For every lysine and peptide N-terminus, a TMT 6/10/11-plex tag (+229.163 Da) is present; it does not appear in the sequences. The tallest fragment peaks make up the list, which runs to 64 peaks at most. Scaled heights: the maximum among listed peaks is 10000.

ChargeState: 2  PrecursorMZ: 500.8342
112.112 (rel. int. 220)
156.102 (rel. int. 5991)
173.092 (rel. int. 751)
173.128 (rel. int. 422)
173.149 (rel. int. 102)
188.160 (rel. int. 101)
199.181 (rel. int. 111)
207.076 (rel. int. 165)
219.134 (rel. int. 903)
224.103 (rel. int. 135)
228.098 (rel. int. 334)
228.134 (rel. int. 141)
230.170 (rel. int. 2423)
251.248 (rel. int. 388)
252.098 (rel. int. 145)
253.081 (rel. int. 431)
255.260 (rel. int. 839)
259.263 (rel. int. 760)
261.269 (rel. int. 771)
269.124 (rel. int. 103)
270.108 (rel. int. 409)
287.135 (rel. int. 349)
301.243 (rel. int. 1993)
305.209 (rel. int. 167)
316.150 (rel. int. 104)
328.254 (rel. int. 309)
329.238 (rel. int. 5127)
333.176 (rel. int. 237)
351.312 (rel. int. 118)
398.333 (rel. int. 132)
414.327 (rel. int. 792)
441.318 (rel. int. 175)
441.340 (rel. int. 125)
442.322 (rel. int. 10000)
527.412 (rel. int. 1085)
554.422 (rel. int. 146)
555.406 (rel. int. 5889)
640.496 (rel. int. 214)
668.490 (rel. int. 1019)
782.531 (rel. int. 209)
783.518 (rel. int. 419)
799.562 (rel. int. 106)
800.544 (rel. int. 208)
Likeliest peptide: VILINIS
Match probability: 0.50
Other candidates: VILLNIS (prob. 0.50)
Observed mass: 999.654 Da
Identified fragments (best match): 219.134 (y2+) | 228.134 (int. IN) | 230.170 (tag ion) | 301.243 (a1+) | 316.150 (y3-NH3+) | 329.238 (b1+) | 333.176 (y3+) | 414.327 (a2+) | 442.322 (b2+) | 527.412 (a3+) | 555.406 (b3+) | 640.496 (a4+) | 668.490 (b4+) | 782.531 (b5+)

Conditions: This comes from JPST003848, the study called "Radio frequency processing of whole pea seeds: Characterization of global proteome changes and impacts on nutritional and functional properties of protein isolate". The sample originates from Lathyrus oleraceus subsp. oleraceus. Digestion: trypsin. Spectra from Q Exactive.